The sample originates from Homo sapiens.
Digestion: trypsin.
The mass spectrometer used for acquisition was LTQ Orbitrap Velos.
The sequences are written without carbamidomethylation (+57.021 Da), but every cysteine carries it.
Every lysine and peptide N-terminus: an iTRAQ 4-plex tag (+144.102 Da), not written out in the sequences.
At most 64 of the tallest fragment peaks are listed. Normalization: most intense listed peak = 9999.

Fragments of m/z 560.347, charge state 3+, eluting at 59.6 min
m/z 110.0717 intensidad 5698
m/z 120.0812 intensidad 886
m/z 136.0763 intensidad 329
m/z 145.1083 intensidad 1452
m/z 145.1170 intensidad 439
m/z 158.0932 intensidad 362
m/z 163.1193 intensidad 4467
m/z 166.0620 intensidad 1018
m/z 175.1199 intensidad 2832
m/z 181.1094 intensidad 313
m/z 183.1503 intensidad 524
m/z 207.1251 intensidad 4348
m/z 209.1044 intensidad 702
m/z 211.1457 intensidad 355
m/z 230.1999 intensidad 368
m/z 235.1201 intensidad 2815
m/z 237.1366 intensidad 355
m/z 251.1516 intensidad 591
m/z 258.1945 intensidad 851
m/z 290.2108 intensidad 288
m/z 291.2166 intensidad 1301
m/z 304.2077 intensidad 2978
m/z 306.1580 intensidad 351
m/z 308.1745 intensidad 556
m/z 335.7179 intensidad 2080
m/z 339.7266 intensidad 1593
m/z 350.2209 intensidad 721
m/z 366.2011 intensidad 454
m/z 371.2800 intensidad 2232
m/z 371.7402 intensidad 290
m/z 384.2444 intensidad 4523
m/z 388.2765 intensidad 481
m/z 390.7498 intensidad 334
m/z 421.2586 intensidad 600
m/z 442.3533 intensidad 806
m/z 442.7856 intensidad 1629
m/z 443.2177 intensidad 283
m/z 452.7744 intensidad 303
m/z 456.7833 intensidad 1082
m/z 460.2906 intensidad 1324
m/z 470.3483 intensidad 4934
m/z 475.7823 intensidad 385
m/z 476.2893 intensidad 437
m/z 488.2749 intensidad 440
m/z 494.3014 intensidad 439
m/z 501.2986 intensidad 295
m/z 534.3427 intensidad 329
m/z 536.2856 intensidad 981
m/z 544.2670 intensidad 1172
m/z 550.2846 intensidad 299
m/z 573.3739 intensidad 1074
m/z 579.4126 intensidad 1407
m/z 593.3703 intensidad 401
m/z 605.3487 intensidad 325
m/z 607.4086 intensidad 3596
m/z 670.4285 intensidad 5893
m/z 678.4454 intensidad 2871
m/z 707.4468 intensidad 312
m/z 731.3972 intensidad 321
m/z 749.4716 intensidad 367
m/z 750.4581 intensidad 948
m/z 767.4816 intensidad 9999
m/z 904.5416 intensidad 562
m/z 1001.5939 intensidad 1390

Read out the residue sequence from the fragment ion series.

A neutral mass of 1678.019 Da follows from the precursor at m/z 560.347 with charge 3+.

y series | from C-terminus | start H2O + H+ (19.018):
y1 175.1199: +156.1021 = R
y ion 460.2906: +285.1707 = a gap, left open
y ion 573.3739: +113.0833 = L/I
y ion 670.4285: +97.0546 = P
y ion 767.4816: +97.0531 = P
y ion 904.5416: +137.0600 = H
y ion 1001.5939: +97.0523 = P
How far from the last y ion to MH+? 677.43 = a gap, left open

The b-ion series, read from the N-terminus, with a start of 1.007 (one proton):
b1 258.1945: +257.1872 = L/I with the terminal +144.10
b2 371.2800: +113.0855 = L/I
b3 470.3483: +99.0683 = V
b4 607.4086: +137.0603 = H
b5 678.4454: +71.0368 = A

Putting the steps together: LLVHAPHPPL{285.1707}R. This is not a full sequence. Any L could be I.

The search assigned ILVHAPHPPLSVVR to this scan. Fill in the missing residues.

285.1707 Da is SVV, whose residues add up to 285.169.
Its calculated mass is 1678.016 Da, and the precursor gives 1678.019.

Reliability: near certain
Ion assignments:
* 110.0717 = immonium H
* 145.1083 = tag ion
* 158.0932 = y1-NH3
* 175.1199 = y1
* 181.1094 = int HA-CO
* 183.1503 = int PL-CO
* 207.1251 = int PH-CO
* 209.1044 = int HA
* 211.1457 = int PL
* 230.1999 = a1
* 235.1201 = int PH
* 237.1366 = int VH
* 258.1945 = b1
* 304.2077 = b4^2
* 306.1580 = int HAP
* 308.1745 = int VHA
* 335.7179 = y6^2
* 339.7266 = b5^2
* 350.2209 = int LVH
* 371.2800 = b2
* 384.2444 = y7^2
* 421.2586 = int LVHA
* 442.3533 = a3
* 443.2177 = int HAPH
* 452.7744 = y8^2
* 456.7833 = b7^2
* 460.2906 = y4
* 470.3483 = b3
* 494.3014 = int PPLSV
* 501.2986 = y9^2
* 573.3739 = y5
* 579.4126 = a4
* 593.3703 = int PPLSVV
* 605.3487 = y11^2
* 607.4086 = b4
* 670.4285 = y6
* 678.4454 = b5
* 749.4716 = y7-H2O
* 750.4581 = y7-NH3
* 767.4816 = y7
* 904.5416 = y8
* 1001.5939 = y9